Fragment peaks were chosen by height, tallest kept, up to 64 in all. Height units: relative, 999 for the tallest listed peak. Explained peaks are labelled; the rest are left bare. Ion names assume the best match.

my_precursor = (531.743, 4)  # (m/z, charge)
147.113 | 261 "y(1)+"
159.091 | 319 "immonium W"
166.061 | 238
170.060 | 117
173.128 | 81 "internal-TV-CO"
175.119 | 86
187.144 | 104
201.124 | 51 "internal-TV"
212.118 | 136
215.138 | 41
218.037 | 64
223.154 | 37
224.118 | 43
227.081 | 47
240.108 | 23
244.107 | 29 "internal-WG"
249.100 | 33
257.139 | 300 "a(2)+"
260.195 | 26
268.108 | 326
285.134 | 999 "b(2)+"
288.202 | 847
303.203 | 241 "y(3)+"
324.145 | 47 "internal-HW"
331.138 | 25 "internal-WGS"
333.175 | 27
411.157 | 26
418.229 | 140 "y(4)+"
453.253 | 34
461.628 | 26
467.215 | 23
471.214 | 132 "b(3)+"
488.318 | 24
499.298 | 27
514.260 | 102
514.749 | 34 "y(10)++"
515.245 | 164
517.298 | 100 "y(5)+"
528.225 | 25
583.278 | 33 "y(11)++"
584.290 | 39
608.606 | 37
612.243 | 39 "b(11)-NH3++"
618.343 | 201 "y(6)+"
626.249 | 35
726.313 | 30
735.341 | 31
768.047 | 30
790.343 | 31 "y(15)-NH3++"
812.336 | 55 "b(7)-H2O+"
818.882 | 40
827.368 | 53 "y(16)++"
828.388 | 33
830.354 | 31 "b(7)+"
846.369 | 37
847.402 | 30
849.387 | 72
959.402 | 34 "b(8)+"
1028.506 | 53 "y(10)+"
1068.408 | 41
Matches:
- FHWGSTNEHGSEHTVDGVK, 99%
Modified residues: none
Formula: C92H130N28O31
Protein: Carbonic anhydrase 1 (CA1, P00915)
Protein's organism: Homo sapiens
Order not shown by the fragments: F1-H2, G4-N7, G10-H13, G17-V18

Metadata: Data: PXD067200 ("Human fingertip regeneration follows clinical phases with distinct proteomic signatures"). Sample from Homo sapiens. Sample conditions: material: wound fluid; clinical group: fingertip amputation wound; treatment: silicone finger cap. The digest was prepared with trypsin. The spectra were recorded on Q Exactive HF.